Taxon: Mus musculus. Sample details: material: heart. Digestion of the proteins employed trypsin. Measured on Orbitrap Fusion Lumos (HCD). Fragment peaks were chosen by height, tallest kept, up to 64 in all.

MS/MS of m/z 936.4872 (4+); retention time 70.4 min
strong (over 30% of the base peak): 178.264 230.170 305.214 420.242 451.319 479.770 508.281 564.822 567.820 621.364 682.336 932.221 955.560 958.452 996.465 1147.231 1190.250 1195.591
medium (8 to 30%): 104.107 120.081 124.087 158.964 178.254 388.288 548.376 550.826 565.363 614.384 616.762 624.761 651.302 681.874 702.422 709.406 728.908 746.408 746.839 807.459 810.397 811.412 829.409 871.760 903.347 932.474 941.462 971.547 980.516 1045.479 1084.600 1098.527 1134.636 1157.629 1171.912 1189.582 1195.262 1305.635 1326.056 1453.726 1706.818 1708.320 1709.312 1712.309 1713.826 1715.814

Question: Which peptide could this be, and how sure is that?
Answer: (tmtpro)-DFDFESANAQFNK(tmtpro)EEIDREFHNK(tmtpro)
P(correct): 0.90
Lower-ranked matches: nothing close

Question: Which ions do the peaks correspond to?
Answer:
* 120.081 = Imm-F
* 305.214 = tag ion
* 420.242 = b1
* 451.319 = y1
* 565.363 = y2
* 567.820 = y6^2
* 681.874 = y8^2
* 682.336 = b3
* 702.422 = y3
* 829.409 = b4
* 932.221 = precursor-NH3^4
* 932.474 = precursor-NH3^4+i
* 958.452 = b5
* 1045.479 = b6
* 1134.636 = y6
* 1157.629 = y13^2

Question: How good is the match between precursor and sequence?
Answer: Against the calculated m/z of 936.4784, the error is +9.4 ppm.

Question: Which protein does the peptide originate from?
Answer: Protein LSM14 homolog A (Lsm14a, Q8K2F8), residues 294 to 316.

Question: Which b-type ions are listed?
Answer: b1, b3, b4, b5 and b6.